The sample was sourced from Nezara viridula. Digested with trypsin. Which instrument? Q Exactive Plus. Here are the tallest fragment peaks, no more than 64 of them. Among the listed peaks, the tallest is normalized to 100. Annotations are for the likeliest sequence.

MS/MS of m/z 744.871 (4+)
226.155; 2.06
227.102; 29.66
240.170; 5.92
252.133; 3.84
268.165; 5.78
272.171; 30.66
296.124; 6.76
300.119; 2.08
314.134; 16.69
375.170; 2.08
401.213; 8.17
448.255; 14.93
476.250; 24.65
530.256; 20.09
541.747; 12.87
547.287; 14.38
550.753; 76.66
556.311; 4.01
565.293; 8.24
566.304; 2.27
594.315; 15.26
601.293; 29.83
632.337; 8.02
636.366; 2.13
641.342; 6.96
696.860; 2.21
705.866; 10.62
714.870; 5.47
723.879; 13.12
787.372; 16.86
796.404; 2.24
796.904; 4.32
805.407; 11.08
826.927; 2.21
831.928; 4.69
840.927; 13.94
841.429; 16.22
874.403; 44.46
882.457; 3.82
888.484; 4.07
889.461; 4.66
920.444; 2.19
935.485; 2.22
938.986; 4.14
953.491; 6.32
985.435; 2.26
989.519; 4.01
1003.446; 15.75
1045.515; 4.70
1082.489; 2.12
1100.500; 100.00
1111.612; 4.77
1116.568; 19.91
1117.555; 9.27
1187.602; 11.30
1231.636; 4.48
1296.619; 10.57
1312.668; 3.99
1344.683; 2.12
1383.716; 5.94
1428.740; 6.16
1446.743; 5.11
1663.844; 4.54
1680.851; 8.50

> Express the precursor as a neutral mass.
Evaluating 4 × (m/z − 1.00728) gives 2975.455 Da.

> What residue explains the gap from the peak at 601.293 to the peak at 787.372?
Spacing 186.079 -> tryptophan (W), residue mass 186.079.

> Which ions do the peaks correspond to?
y2 +PR at 272.17 | y3 +E at 401.21 | y4 +E at 530.26 | y5 +A at 601.29 | y6 +W at 787.37 | y7 +S at 874.40 | y8 +E at 1003.45 | y9 +P at 1100.50 | y9++ at 550.75 | y11 +PV at 1296.62 | b2 +EP at 227.10 | b6 at 565.29 | b14 at 1446.74 | b14++ at 723.88 | b15++ +Y at 805.41 | b16 +A at 1680.85 | b16++ at 840.93 | b18++ +PV at 938.99 | y8-H2O at 985.44 | y9-H2O at 1082.49 | y9-H2O++ at 541.75 | b5-H2O at 476.25 | b6-H2O at 547.29 | b11-H2O at 1111.61 | b11-H2O++ at 556.31 | b14-H2O at 1428.74 | b14-H2O++ at 714.87 | b15-H2O++ at 796.40 | b16-H2O++ at 831.93 | PK internal at 226.16 | APV internal at 268.17 | PES-H2O internal at 296.12 | PES internal at 314.13 | b16++ iso1 at 841.43

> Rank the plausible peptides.
EPAPVAPKPIESTEYAPVPESWAEEPR
Assignment confidence: confident